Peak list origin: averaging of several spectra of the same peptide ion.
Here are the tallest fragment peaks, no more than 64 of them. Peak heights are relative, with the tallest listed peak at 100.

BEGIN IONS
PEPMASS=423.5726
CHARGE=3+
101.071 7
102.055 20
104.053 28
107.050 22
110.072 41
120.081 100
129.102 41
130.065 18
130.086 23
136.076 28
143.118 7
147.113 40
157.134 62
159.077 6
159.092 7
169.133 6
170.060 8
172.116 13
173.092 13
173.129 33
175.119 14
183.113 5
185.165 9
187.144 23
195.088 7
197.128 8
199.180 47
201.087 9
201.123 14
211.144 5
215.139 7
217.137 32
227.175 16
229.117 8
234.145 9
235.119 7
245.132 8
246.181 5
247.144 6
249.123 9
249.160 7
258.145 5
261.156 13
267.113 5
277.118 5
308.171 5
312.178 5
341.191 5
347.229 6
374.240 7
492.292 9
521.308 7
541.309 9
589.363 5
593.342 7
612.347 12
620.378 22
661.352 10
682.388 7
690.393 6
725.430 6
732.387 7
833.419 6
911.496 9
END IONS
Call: MLLN(+0.98)ALASLGHK
Posterior probability: 99%
Also possible: none found
Modifications: deamidation on N4
Explained intensity: 28%
Bonds covered: 7 of 11
Species: Escherichia coli
Stretches of unproven order: M1-L2, N4-A5, S8-L9, G10-H11
Annotated peaks: {"104.053": "immonium M", "110.072": "immonium H", "129.102": "y1-H2O", "130.086": "y1-NH3", "147.113": "y1", "217.137": "a2", "245.132": "b2", "258.145": "internal SLG", "308.171": "internal LGH", "341.191": "y3", "541.309": "y5", "612.347": "y6", "725.430": "y7", "911.496": "y9"}

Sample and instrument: Sample from Escherichia coli. Fragmentation type: HCD.